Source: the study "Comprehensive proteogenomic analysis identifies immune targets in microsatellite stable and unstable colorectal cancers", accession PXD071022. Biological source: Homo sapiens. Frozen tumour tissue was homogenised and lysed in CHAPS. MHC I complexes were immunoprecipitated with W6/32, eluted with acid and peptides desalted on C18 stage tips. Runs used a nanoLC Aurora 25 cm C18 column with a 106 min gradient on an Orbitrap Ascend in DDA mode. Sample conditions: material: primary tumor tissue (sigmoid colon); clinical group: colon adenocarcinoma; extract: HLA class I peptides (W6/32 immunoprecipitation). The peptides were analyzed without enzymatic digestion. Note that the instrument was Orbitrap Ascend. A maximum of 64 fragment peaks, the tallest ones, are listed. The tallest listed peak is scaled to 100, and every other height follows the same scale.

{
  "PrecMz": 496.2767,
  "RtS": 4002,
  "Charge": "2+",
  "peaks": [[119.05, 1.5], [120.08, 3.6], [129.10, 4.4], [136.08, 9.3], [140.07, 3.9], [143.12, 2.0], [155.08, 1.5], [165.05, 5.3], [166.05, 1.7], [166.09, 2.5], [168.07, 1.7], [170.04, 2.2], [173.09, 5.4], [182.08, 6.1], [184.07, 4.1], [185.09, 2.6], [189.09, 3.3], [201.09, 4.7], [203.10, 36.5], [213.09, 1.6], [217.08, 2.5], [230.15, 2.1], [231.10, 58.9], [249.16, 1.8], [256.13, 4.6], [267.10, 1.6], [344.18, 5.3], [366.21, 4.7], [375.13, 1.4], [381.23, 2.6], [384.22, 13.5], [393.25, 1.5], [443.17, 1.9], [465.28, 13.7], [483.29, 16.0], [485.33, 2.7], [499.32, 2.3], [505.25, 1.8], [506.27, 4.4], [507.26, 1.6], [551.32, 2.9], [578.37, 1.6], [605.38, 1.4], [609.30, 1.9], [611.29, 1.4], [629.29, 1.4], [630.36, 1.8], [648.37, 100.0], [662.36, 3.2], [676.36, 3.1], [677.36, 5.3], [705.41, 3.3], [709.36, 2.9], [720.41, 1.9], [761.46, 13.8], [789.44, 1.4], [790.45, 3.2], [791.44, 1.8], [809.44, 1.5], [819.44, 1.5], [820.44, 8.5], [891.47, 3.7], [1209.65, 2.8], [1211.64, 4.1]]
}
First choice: TEIPGTKVF [0.99]
Chemical formula: C46H74N10O14
Error: +0.3 ppm
Bonds covered: 5 of 8
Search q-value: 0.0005
Protein match: Thiopurine S-methyltransferase (TPMT, P51580)
Location: 113-121
Organism: Homo sapiens
Neutral mass: 990.539 Da
Fragment annotation:
- Imm-F, 120.08
- internal PG, 155.08
- y1, 166.09
- a2, 203.10
- b2-H2O, 213.09
- internal TK, 230.15
- b2, 231.10
- internal PGT, 256.13
- b3, 344.18
- y7^2, 381.23
- internal PGTK, 384.22
- y3, 393.25
- internal PGTKV, 483.29
- y5, 551.32
- y6-H2O, 630.36
- y6, 648.37
- y7, 761.46
- b8-NH3, 809.44